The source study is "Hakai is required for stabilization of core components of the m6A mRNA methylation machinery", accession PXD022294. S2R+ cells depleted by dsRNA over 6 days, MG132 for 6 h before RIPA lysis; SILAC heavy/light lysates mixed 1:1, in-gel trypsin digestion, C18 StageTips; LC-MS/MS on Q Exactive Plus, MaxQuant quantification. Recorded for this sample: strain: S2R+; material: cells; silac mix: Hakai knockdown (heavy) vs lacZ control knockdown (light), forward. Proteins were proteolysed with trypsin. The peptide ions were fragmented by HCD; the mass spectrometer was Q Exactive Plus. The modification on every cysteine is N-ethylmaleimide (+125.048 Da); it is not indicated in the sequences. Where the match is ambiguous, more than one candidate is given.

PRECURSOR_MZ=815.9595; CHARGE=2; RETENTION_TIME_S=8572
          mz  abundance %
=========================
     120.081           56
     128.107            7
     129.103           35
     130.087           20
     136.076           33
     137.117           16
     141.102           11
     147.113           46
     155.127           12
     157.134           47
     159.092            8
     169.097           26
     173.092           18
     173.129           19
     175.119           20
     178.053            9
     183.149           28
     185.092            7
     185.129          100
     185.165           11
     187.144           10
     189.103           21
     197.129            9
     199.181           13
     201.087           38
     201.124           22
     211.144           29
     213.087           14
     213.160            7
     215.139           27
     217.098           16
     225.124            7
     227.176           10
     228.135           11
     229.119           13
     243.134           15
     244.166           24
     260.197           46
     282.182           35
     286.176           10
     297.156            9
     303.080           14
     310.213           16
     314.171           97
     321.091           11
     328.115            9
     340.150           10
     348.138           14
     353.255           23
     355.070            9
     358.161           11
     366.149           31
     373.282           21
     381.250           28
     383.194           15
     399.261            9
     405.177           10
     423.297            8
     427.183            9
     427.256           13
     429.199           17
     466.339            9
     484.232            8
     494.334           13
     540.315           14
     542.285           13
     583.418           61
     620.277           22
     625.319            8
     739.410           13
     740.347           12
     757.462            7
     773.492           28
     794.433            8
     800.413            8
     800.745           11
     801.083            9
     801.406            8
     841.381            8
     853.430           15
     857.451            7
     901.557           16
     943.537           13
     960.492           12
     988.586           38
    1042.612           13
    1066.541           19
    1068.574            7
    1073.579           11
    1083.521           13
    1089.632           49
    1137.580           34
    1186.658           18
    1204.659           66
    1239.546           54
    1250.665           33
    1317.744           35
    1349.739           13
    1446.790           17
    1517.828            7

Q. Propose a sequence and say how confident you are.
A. APLVLANVLSYDDIK
How sure: 99%
Not ruled out: none found

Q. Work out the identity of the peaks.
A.
147.113 y1
260.197 y2
129.103 y1-H2O
282.182 b3
1137.580 y10
136.076 imm(Y)
1250.665 y11
381.250 b4
169.097 b2
353.255 a4
130.087 y1-NH3
1066.541 y9
853.430 y7
1349.739 y12
494.334 b5
740.347 y6
141.102 a2
466.339 a5

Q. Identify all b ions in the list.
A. b2, b3, b4 and b5.

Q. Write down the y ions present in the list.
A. y1, y2, y6, y7, y9, y10, y11 and y12.